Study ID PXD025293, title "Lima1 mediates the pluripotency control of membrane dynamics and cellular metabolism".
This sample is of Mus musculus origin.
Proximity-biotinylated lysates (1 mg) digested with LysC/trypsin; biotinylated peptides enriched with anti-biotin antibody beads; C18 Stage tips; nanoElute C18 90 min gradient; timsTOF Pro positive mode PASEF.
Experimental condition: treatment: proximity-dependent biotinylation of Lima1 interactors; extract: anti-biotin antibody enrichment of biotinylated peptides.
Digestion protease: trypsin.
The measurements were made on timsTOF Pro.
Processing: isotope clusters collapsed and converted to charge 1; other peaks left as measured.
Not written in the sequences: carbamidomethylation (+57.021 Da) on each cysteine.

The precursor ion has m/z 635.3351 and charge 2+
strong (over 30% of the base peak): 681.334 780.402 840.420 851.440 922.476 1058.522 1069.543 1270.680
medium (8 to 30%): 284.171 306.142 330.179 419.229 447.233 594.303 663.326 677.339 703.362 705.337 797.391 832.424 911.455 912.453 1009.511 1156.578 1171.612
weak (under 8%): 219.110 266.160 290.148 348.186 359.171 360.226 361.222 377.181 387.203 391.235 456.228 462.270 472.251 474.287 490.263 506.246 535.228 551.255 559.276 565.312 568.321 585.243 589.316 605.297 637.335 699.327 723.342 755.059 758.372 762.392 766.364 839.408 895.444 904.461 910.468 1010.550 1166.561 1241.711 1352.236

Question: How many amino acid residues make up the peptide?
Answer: 11 residues.

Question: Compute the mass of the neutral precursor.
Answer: That works out to 1268.656 Da: (m/z − 1.00728) × 2.

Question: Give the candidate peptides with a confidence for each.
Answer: LSFAAVSFYHK
Probability: 99%

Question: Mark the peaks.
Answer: 219.110 [int FA], 266.160 [y2-H2O], 284.171 [y2], 290.148 [int FAA], 306.142 [int SFA], 330.179 [b3-H2O], 377.181 [int SFAA], 391.235 [a4], 419.229 [b4], 447.233 [y3], 462.270 [a5], 472.251 [b5-H2O], 490.263 [b5], 535.228 [int SFYH], 594.303 [y4], 663.326 [y5-H2O], 681.334 [y5], 762.392 [y6-H2O], 780.402 [y6], 851.440 [y7], 904.461 [y8-H2O], 922.476 [y8], 1069.543 [y9], 1156.578 [y10]

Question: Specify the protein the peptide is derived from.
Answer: Fatty acid synthase (Fasn, P19096), residues 2409 to 2419.